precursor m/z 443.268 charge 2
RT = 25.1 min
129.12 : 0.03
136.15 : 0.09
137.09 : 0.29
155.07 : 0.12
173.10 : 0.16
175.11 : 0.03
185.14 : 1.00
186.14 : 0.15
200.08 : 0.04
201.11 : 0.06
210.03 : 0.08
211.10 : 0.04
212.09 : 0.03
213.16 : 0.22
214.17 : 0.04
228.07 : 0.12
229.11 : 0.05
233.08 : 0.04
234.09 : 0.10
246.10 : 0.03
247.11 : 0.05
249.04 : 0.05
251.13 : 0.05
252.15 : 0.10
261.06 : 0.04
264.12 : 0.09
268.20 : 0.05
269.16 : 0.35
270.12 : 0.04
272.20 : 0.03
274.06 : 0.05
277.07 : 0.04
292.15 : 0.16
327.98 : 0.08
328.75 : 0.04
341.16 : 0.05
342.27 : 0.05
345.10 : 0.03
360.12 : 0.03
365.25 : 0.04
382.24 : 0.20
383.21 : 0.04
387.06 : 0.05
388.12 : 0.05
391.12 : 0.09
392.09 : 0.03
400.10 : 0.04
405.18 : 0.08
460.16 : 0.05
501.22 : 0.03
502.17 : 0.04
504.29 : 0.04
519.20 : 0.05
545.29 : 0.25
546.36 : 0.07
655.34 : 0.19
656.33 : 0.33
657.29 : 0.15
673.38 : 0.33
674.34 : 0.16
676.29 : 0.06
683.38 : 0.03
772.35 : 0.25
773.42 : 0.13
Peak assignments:
- 136.15: Y immonium
- 137.09: y1-18
- 155.07: y1
- 185.14: a2
- 213.16: b2
- 251.13: y2-18
- 252.15: y2-17
- 269.16: y2
- 341.16: b3
- 365.25: y3-17
- 382.24: y3
- 383.21: y3 isotope
- 504.29: b4
- 545.29: y4
- 546.36: y4 isotope
- 655.34: y5-18
- 656.33: y5-17
- 657.29: y5-17 isotope
- 673.38: y5
- 674.34: y5 isotope
- 772.35: y6
- 773.42: y6 isotope
Peptide candidates:
* IVQYINK[Label:13C(6)15N(2)] | very strong
Elemental formula: C35[13C]6H68N8[15N]2O11
Calculated mass: 884.5211 Da
Matched intensity: 65%
Backbone bonds with an ion: 6 of 6
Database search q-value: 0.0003
Protein match: Serine hydroxymethyltransferase, cytosolic (SHM2, P37291)
Position in protein: 412-418

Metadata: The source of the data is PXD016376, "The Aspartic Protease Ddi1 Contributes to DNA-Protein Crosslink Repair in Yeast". The biological source of the sample is Saccharomyces cerevisiae. Sample details: material: chromatin fraction. Cleaved with trypsin. Mass spectrometer Orbitrap Fusion, fragmentation HCD. Expect fragment mass errors of up to 0.5 m/z.